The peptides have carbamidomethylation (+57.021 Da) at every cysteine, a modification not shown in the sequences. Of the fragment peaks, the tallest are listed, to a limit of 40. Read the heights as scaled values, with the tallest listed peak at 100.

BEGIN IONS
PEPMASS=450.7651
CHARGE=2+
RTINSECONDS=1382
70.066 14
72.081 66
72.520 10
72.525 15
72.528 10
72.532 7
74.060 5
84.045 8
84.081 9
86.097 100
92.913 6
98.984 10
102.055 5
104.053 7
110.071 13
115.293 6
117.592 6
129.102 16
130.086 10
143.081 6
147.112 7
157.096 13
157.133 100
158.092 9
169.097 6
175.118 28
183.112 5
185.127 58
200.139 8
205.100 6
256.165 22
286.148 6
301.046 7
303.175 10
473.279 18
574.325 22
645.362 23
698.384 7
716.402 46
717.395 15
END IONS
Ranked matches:
- ALAATGIGAR 0.99
Calculated mass: 899.5189 Da
Mass error: -3.6 ppm
Bond coverage: 6 of 9
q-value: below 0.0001
Protein: Bifunctional protein PutA (putA, A0A0K2GCA8)
Location: 109-118
Protein's organism: Nitrospira moscoviensis
Labelled peaks: immonium T = 74.060; immonium L/I = 86.097; int(AA) = 143.081; a2 = 157.133; y1-NH3 = 158.092; y1 = 175.118; b2 = 185.127; b3 = 256.165; y3-NH3 = 286.148; y3 = 303.175; y5 = 473.279; y6 = 574.325; y7 = 645.362; y8-H2O = 698.384; y8 = 716.402

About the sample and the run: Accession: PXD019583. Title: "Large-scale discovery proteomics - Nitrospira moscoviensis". Biological source: Nitrospira moscoviensis. The sample: run type: fraction series; strain: M-1; genome: NZ_CP011801.1; material: cells; medium: NOB mineral salts medium with nitrite; setting: membrane bioreactor, steady state; extract: soluble protein fraction, high pH reversed-phase fractionated; fraction: high pH fraction 8. Proteins were cut into peptides with trypsin. The peptides were measured on Q Exactive.